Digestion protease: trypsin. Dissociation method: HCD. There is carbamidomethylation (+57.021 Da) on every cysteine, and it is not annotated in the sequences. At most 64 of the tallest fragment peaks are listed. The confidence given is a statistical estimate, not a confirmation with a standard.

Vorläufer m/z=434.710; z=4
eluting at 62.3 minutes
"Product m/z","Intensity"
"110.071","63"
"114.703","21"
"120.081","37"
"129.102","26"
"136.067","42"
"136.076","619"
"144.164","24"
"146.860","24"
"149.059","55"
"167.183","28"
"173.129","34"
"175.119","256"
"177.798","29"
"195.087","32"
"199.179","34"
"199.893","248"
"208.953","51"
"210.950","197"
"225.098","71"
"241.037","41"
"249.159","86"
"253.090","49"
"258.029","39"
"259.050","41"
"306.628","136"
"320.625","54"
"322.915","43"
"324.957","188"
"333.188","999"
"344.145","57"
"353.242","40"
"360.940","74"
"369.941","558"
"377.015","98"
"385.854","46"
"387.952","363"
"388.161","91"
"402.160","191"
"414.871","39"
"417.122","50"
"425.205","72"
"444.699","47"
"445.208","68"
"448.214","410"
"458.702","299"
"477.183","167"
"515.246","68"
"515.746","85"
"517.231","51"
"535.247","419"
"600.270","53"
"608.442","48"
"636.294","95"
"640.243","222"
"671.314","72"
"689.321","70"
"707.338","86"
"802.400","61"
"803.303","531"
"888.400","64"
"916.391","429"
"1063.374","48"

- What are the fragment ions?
  175.119: y1 +R, 333.188: y3 +GT, 448.214: y4 +D, 535.247: y5 +S, 636.294: y6 +T, 707.338: y7 +A, 225.098: b2 +SH, 477.183: b4 +HD, 640.243: b5 +Y, 320.625: b5²⁺, 803.303: b6 +Y, 402.160: b6²⁺, 916.391: b7 +I, 458.702: b7²⁺, 515.246: b8²⁺ +I, 517.231: y5-H2O, 689.321: y7-H2O, 802.400: y8-H2O, 344.145: b3-H2O, 888.400: a7, 253.090: internal HD, 110.071: imm H, 136.076: imm Y, 515.746: b8²⁺ isotope

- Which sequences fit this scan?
  1. SHHDYYIIATSDGTR | 0.90

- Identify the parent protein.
  Ephrin-B3 (EFNB3, Q15768), residues 131 to 145.

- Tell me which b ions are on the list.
  b2, b4, b5, b6, b7 and b8.